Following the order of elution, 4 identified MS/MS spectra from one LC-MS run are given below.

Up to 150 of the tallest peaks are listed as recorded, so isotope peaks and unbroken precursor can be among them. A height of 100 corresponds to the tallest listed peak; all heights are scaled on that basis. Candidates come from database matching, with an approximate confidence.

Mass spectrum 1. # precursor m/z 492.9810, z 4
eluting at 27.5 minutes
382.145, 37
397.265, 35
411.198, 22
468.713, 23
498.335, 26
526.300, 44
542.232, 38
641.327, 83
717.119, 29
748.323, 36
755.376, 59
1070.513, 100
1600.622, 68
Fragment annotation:
mz,ion
526.300,y4
542.232,b10-18^2
641.327,y5
755.376,y6
1070.513,y9
Interpretation: TSM[Oxidation]ESPHLSDLNDEHIK
Posterior probability: 90%
PTMs: oxidation on M3
Explained intensity: 54%

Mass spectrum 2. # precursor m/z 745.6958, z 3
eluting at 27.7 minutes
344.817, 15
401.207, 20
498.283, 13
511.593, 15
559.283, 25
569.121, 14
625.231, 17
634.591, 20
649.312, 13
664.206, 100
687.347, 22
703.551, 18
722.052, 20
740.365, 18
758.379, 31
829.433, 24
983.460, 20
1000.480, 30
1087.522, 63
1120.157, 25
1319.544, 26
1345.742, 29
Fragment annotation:
mz,ion
401.207,y3
559.283,y5
687.347,y6
740.365,y7-18
758.379,y7
829.433,y8
983.460,y10-17
1000.480,y10
1087.522,y11
Interpretation: QVPTGATGTATYSGNAAQGTPER
Posterior probability: 90%
PTMs: none
Explained intensity: 44%

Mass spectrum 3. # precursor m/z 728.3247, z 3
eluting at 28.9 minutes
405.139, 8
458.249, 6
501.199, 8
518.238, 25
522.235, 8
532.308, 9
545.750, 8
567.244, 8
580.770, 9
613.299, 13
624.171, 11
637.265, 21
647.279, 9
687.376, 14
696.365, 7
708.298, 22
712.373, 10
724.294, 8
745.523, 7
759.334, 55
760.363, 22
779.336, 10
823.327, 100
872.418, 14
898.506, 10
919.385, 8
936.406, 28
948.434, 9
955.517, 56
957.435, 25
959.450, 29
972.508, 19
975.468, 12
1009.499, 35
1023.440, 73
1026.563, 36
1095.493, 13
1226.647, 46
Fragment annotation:
mz,ion
501.199,b4-17
522.235,y4
613.299,b5-18
637.265,y5
708.298,y6
760.363,b6
823.327,y7
919.385,y8-17
936.406,y8
957.435,b8-18
959.450,y9-64
1023.440,y9
Interpretation: IQEM[Oxidation]LESQNASIDADM[Oxidation]NNK
Posterior probability: 90%
PTMs: oxidation on M4 and oxidation on M16
Explained intensity: 44%

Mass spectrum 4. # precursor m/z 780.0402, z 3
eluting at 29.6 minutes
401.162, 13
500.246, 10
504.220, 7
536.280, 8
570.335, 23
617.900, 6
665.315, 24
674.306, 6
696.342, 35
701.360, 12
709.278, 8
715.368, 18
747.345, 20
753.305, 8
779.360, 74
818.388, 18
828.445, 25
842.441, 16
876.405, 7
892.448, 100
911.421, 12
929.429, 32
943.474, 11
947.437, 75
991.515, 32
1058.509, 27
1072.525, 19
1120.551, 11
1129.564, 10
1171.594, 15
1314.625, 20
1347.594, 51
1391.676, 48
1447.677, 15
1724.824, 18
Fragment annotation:
mz,ion
500.246,b5-17
536.280,y4
665.315,y5
674.306,b13^2
696.342,y12^2
715.368,y6-64
747.345,b7
818.388,b8
828.445,y7-64
892.448,y7
911.421,y16^2
929.429,b9-18
947.437,b9
991.515,y8
1120.551,y9
1347.594,b13
1391.676,y12
Interpretation: AKETSTEAEPSSEVLNEM[Oxidation]IEK
Posterior probability: 90%
PTMs: oxidation on M18
Explained intensity: 63%

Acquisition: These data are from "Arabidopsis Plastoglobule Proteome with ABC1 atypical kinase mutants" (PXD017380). Source species: Arabidopsis thaliana. Sample details: strain: Col-0; time: 2.5 weeks growth; medium: soil, 16 hour photoperiod. The proteins underwent trypsin digestion. For these measurements the instrument was Q Exactive.